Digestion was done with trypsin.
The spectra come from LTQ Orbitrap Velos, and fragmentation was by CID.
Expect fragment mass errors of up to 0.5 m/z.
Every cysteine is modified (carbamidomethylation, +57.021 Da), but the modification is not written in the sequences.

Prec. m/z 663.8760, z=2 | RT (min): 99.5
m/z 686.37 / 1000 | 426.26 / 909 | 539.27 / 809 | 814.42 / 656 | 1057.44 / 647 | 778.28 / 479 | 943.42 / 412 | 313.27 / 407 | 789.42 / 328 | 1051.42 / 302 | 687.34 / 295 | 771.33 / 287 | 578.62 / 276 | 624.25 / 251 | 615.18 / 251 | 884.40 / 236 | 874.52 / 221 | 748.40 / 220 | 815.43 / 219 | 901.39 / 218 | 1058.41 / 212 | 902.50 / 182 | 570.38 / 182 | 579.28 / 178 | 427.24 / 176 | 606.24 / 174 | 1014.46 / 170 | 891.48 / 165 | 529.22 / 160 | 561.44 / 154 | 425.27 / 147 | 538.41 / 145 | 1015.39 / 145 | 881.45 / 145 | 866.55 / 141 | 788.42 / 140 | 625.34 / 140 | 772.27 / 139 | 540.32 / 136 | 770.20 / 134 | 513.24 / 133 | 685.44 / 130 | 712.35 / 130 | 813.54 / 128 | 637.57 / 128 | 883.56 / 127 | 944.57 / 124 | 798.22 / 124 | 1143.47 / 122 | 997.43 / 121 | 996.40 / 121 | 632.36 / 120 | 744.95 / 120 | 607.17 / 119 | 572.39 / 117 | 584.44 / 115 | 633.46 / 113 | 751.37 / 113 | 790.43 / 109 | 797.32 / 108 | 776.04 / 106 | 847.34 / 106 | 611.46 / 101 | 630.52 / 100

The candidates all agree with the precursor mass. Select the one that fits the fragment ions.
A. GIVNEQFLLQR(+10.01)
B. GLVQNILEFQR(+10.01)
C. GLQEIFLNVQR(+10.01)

The answer is A. Per candidate, the matched b and y ions number 13 for A, 7 for B and 3 for C.

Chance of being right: 99%
Peak labels: 313.27 [y2]; 426.26 [y3]; 427.24 [y3 isotope]; 513.24 [b5]; 529.22 [y8++]; 539.27 [y4]; 540.32 [y4 isotope]; 624.25 [b6-NH3]; 686.37 [y5]; 687.34 [y5 isotope]; 771.33 [b7-NH3]; 772.27 [b7-NH3 isotope]; 788.42 [b7]; 814.42 [y6]; 815.43 [y6 isotope]; 884.40 [b8-NH3]; 901.39 [b8]; 943.42 [y7]; 944.57 [y7 isotope]; 996.40 [b9-H2O]; 997.43 [b9-NH3]; 1014.46 [b9]; 1057.44 [y8]; 1058.41 [y8 isotope]